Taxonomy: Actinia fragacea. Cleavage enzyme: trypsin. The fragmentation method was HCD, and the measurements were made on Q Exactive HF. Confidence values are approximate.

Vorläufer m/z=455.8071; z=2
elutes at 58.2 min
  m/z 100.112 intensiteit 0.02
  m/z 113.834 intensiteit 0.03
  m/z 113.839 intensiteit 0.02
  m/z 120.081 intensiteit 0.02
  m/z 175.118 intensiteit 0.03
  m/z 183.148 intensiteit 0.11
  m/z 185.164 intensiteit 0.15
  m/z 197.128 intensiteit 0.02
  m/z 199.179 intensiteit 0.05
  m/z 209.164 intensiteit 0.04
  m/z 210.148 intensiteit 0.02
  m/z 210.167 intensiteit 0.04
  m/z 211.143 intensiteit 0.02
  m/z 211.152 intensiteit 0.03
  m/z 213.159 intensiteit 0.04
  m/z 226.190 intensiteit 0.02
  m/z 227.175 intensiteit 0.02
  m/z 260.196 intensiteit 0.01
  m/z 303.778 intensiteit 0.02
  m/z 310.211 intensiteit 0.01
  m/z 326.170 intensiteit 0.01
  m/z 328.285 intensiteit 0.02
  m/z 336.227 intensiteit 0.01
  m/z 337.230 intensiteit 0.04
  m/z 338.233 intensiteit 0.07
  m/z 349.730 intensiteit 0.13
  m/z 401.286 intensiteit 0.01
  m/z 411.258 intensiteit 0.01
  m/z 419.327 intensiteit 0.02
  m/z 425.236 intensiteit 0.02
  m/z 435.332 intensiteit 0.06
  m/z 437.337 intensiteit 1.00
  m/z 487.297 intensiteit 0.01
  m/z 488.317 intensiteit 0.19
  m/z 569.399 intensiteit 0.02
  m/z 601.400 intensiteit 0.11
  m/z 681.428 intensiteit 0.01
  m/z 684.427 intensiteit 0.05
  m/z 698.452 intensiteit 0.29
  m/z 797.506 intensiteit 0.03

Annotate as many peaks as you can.
175.118 y1 | 401.286 y3 | 488.317 y4 | 601.400 y5 | 698.452 y6 | 349.730 y6^2 | 213.159 b2 | 310.211 b3 | 681.428 y6-NH3 | 185.164 a2 | 411.258 int LPLS

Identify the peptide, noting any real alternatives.
#1 VLPLSLLR: 95%

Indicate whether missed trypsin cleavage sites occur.
No missed sites.

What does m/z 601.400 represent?
Ion y5 is the peak at m/z 601.400: the last 5 residues (LSLLR), charge 1+.

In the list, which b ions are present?
b2 and b3.